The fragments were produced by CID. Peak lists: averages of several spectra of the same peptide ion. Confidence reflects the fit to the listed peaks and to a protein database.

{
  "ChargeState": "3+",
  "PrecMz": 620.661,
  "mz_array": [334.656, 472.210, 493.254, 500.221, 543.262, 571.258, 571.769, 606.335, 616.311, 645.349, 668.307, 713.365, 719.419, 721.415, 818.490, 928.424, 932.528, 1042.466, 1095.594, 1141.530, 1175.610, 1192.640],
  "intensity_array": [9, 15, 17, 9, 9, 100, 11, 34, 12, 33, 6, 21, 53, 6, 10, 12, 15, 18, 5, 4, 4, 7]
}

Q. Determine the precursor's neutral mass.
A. A neutral mass of 1858.961 Da follows from (m/z − 1.00728) × 3.

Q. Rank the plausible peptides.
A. RDPMAPPYNVLITGSTK, probability 99%

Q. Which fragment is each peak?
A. 334.656 = b6++; 472.210 = int. PPYN; 493.254 = y5; 500.221 = b4; 543.262 = a5; 571.258 = b5; 606.335 = y6; 645.349 = y12++; 668.307 = b6; 719.419 = y7; 818.490 = y8; 928.424 = b8; 932.528 = y9; 1042.466 = b9; 1095.594 = y10; 1141.530 = b10; 1175.610 = y11-NH3; 1192.640 = y11

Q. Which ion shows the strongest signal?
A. m/z: 571.258 | Ion: b5 | Description: the first 5 residues (RDPMA), charge 1+

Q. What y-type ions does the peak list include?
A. y5, y6, y7, y8, y9, y10, y11 and y12.

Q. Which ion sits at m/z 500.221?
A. The ion b4 accounts for m/z 500.221: the first 4 residues (RDPM), charge 1+.

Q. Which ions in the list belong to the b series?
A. b4, b5, b6, b8, b9 and b10.